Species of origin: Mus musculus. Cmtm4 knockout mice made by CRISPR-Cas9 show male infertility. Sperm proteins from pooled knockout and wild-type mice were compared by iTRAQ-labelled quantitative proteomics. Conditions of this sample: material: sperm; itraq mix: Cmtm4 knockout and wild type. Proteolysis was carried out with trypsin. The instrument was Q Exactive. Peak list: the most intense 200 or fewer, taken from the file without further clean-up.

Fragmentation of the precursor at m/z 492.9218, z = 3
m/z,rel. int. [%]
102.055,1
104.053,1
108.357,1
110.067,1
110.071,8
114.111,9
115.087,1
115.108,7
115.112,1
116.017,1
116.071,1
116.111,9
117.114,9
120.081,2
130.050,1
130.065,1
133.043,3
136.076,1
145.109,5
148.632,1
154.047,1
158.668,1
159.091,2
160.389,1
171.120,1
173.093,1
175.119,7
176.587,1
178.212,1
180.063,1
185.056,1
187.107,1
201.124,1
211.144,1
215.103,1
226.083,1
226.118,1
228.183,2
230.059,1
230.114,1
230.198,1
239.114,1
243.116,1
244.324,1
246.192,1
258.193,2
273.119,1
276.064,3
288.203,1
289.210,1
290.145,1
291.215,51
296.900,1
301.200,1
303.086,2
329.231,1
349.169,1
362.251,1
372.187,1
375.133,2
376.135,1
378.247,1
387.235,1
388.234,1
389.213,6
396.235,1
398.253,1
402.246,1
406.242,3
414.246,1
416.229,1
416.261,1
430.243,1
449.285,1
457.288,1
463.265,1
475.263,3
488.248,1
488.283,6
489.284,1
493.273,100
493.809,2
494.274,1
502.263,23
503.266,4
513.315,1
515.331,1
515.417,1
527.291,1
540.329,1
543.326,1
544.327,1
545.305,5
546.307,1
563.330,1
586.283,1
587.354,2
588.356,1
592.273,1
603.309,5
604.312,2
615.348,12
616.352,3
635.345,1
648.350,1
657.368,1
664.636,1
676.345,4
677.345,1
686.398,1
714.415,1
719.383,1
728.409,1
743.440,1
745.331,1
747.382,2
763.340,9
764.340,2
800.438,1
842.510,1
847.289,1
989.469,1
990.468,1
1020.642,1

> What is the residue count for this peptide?
11 amino acid residues.

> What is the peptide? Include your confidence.
(+144.10)-LEDLVC(+57.02)DVVDR (prob. 0.99)

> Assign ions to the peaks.
102.055 E immonium, 114.111 tag reporter, 115.108 tag reporter, 115.112 tag reporter, 116.111 tag reporter, 117.114 tag reporter, 133.043 C(cam) immonium, 145.109 cleaved tag, 175.119 y1, 230.198 a1, 258.193 b1, 273.119 y2-NH3, 290.145 y2, 372.187 y3-NH3, 375.133 internal VC(+57.02)D, 376.135 internal VC(+57.02)D iso1, 387.235 b2, 389.213 y3, 488.248 y8^2, 488.283 y4, 489.284 y4 iso1, 502.263 b3, 503.266 b3 iso1, 586.283 y5-NH3, 587.354 a4, 588.356 a4 iso1, 603.309 y5, 604.312 y5 iso1, 615.348 b4, 616.352 b4 iso1, 714.415 b5, 745.331 y6-H2O, 763.340 y6, 764.340 y6 iso1, 989.469 b7, 990.468 b7 iso1

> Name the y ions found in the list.
y1, y2, y3, y4, y5, y6 and y8.

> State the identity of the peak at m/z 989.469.
The peak at m/z 989.469 is assigned to b7, which represents the first 7 residues (LEDLVCD), charge 1+.

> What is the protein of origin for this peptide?
Asparagine--tRNA ligase, cytoplasmic (Nars1, Q8BP47), residues 365 to 375.

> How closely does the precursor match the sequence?
Theoretical m/z 492.9210; mass error +1.6 ppm.